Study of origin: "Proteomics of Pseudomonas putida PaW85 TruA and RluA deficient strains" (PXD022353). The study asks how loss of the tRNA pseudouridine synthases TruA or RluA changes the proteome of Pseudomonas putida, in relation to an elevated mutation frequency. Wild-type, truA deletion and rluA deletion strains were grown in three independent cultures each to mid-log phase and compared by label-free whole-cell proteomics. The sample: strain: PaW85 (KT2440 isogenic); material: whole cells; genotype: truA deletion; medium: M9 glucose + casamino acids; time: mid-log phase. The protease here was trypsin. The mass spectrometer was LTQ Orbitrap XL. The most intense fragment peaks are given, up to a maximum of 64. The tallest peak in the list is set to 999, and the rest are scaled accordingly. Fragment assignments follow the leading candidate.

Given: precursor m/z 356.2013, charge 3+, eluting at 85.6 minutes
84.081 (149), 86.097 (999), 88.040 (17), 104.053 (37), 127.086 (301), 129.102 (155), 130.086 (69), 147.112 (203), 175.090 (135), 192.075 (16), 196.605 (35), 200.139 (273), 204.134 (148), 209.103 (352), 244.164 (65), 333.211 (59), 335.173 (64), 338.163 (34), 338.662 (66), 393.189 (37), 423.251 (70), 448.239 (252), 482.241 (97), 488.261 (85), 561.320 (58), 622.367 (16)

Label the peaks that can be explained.
147.112 -> y1 +K, 333.211 -> y3 +SV, 448.239 -> y4 +D, 561.320 -> y5 +L, 209.103 -> b2 +AH, 393.189 -> b4 +PS, 129.102 -> y1-H2O, 130.086 -> y1-NH3, 488.261 -> b5-H2O, 84.081 -> Imm-K-NH3, 86.097 -> Imm-L/I, 88.040 -> Imm-D

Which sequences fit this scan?
1. AHPSILDSVK: high

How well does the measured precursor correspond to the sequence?
The expected m/z is 356.2012, making the error +0.2 ppm.